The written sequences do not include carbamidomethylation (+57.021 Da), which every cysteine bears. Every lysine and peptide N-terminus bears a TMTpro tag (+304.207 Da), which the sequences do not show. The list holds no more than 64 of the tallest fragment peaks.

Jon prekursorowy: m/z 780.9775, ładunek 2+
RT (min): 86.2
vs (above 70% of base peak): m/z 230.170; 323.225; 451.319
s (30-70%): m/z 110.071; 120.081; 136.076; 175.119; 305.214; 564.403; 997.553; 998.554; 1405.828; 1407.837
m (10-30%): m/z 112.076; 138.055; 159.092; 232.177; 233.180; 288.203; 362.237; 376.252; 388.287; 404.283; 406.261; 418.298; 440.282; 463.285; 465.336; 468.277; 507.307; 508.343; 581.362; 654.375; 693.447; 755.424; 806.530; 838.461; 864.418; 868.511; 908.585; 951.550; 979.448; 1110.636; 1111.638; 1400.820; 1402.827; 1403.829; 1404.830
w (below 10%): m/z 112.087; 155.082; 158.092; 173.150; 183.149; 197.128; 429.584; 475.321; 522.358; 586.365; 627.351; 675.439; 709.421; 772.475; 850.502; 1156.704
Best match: TTFTIEIK
ID confidence: high
Also possible: none close
Mass error: -1.0 ppm
Share of listed intensity explained: 35%
Backbone bonds with an ion: 7 of 7
Neutral mass: 1559.940 Da
Annotated peaks: [(120.081, "imm F"), (305.214, "cleaved tag"), (406.261, "b1"), (451.319, "y1"), (507.307, "b2"), (564.403, "y2"), (654.375, "b3"), (675.439, "y3-18"), (693.447, "y3"), (755.424, "b4"), (806.530, "y4"), (850.502, "b5-18"), (868.511, "b5"), (997.553, "b6"), (998.554, "b6 13C"), (1110.636, "b7")]

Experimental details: In terms of species, the sample is from Homo sapiens. Peptides were generated by digestion with trypsin. Instrument: Orbitrap Exploris 480; fragmentation: HCD.